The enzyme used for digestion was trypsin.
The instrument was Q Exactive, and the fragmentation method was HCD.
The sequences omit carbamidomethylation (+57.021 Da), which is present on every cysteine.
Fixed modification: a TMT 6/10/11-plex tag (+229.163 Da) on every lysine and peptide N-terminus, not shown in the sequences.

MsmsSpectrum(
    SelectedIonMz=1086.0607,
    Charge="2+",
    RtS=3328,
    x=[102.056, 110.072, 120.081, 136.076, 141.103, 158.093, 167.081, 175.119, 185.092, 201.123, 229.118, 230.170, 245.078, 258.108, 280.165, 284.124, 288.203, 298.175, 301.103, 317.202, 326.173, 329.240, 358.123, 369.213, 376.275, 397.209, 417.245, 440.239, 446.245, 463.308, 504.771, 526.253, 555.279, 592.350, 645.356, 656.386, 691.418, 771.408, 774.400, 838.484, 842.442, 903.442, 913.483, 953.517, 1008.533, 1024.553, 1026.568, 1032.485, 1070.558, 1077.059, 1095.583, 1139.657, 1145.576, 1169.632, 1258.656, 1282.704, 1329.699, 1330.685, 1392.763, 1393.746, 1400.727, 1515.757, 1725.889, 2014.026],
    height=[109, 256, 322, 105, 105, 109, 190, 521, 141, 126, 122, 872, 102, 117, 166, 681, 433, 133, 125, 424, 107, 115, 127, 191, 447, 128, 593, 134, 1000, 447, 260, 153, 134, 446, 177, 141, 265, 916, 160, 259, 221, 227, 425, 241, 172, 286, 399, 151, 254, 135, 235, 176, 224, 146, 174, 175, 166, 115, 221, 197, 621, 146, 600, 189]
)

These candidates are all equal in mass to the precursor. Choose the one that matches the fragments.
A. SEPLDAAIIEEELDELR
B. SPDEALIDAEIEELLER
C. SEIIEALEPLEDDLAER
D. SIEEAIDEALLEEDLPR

Best fit: A
Ion matches (b and y): 21 for A, 6 for B, 4 for C and 2 for D.

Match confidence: fairly high
Identified fragments: 102.056 = E immonium, 158.093 = y1-NH3+, 175.119 = y1+, 201.123 = internal-LD-CO, 229.118 = internal-LD, 230.170 = intact tag, 245.078 = internal-DE, 258.108 = internal-DAA, 288.203 = y2+, 317.202 = b1+, 326.173 = internal-PLD, 397.209 = internal-PLDA, 417.245 = y3+, 446.245 = b2+, 645.356 = y5+, 656.386 = b4+, 771.408 = b5+, 774.400 = y6+, 842.442 = b6+, 903.442 = y7+, 913.483 = b7+, 1026.568 = b8+, 1032.485 = y8+, 1077.059 = precursor-H2O++, 1139.657 = b9+, 1145.576 = y9+, 1258.656 = y10+, 1329.699 = y11+, 1400.727 = y12+, 1515.757 = y13+, 1725.889 = y15+